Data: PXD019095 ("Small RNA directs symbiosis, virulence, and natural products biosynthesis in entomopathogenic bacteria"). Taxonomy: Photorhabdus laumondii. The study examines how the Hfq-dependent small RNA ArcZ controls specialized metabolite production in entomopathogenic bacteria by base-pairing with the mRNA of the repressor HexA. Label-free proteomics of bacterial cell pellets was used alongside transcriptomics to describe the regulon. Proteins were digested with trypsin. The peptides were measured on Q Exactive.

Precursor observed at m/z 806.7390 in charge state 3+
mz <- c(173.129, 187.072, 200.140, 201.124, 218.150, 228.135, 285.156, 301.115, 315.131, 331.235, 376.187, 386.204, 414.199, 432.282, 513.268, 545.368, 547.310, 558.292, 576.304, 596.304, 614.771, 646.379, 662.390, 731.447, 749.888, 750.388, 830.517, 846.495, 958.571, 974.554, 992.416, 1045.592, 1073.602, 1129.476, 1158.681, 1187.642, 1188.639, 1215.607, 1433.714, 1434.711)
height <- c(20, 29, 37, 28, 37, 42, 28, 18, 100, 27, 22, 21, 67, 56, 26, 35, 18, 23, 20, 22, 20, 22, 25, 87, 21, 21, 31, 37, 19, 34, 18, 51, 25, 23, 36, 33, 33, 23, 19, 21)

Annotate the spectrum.
b2 = 187.072, y2-H2O = 200.140, y2-NH3 = 201.124, y2 = 218.150, internal QV = 228.135, b3 = 315.131, y3 = 331.235, a4 = 386.204, b4 = 414.199, y4 = 432.282, b5 = 513.268, y5 = 545.368, y6 = 731.447, y7 = 830.517, y8 = 958.571, y9 = 1073.602, y10 = 1187.642, y10 M+1 = 1188.639, y12 = 1433.714, y12 M+1 = 1434.711

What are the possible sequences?
#1 GEQVVSIGSQDMNDQVWLTLAK (confident)

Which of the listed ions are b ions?
b2, b3, b4 and b5.

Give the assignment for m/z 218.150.
m/z 218.150 is assigned as y2, that is, the last 2 residues (AK), charge 1+.

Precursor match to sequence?
Against the calculated m/z of 806.7372, the error is +2.3 ppm.